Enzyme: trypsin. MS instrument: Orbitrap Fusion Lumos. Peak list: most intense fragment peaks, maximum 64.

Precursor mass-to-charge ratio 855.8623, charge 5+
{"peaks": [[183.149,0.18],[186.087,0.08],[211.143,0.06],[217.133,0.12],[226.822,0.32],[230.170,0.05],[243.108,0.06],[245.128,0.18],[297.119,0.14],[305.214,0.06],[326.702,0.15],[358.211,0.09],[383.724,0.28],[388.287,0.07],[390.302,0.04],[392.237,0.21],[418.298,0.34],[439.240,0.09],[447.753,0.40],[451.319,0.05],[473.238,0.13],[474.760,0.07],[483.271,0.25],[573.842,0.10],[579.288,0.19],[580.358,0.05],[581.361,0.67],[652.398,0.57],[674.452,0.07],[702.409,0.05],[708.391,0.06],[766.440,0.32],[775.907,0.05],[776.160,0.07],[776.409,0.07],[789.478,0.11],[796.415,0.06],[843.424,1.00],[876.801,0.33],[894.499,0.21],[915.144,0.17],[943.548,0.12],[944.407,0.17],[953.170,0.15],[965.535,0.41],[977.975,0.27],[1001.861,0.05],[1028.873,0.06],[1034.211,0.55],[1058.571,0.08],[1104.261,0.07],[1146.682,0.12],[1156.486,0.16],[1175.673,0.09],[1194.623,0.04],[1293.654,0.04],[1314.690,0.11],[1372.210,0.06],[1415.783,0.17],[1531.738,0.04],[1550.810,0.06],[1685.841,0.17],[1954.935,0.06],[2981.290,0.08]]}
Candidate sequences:
- (+304.21)-LYANQAPIPFLN(+0.98)GALK(+304.21)PGDPK(+304.21)PDYSDFQER (high, 98%)
Modified residues: a TMTpro tag on the N-terminus, deamidation on N12, a TMTpro tag on K16 and a TMTpro tag on K21
Formula: C178[13C]21H303N41[15N]6O56
Calculated monoisotopic mass: 4274.2833 Da
Mass error: -1.9 ppm
Protein match: Outer membrane beta-barrel domain-containing protein (Bd0828, Q6MPM0)
Location: 196-225
Species: Bdellovibrio bacteriovorus
Order not shown by the fragments: P7-I8, F10-L11, G13-L15, P17-D19, P20-K21, P22-D23, Y24-D26, F27-R30
Peak annotations:
ion	m/z
y_4	579.288
y_7	944.407
y_9	1156.486
y_11	1685.841
y_11^2+	843.424
y_14	1954.935
y_14^2+	977.975
y_15^3+	796.415
y_18^2+	1314.690
y_18^3+	876.801
y_19^2+	1372.210
y_19^3+	915.144
y_21^3+	1001.861
y_22^2+	1550.810
y_22^3+	1034.211
y_24^3+	1104.261
b_1	418.298
b_2	581.361
b_3	652.398
b_4	766.440
b_5	894.499
b_6	965.535
b_8	1175.673
a_1	390.302
PI-28 internal	183.149
AN internal	186.087
PI internal	211.143
PF-28 internal	217.133
NQ internal	243.108
PF internal	245.128
IPF internal	358.211
PFLN(+0.98) internal	473.238
GALK(+304.21) internal	674.452
K(+304.21)PGD internal	702.409
tag ion	305.214